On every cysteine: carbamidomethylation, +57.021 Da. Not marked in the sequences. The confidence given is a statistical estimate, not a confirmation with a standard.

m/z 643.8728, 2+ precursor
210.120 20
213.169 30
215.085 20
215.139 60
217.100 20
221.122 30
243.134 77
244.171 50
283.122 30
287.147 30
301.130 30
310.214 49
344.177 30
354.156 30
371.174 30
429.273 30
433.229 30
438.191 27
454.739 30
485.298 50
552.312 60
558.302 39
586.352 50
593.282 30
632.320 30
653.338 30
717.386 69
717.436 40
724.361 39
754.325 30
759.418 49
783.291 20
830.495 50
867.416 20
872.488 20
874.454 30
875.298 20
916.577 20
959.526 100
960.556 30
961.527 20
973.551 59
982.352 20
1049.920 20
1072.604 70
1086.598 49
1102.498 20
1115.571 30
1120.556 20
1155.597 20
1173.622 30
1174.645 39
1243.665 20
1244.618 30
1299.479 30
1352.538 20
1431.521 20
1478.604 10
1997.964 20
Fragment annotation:
y8: 959.526
y9: 1072.604
y6: 717.386
b2: 215.139
y5: 586.352
y7: 830.495
b3-H2O: 310.214
Peptide candidates:
1) ITLEIMTLQPK | confident
Calculated monoisotopic mass: 1285.7316 Da
Explained intensity: 22%
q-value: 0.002
Measured neutral mass: 1285.731 Da

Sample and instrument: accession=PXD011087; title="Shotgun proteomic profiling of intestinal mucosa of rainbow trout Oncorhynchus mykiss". This one is from Oncorhynchus mykiss. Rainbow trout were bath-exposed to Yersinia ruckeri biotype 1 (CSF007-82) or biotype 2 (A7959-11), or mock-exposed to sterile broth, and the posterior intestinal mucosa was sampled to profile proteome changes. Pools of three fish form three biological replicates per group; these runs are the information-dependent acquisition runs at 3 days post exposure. Sample conditions: material: posterior intestinal mucosa; treatment: Yersinia ruckeri biotype 2 (A7959-11) bath exposure; time: 3 days post exposure; extract: FASP tryptic digest. For digestion, trypsin was used. The measurements were made on TripleTOF 5600.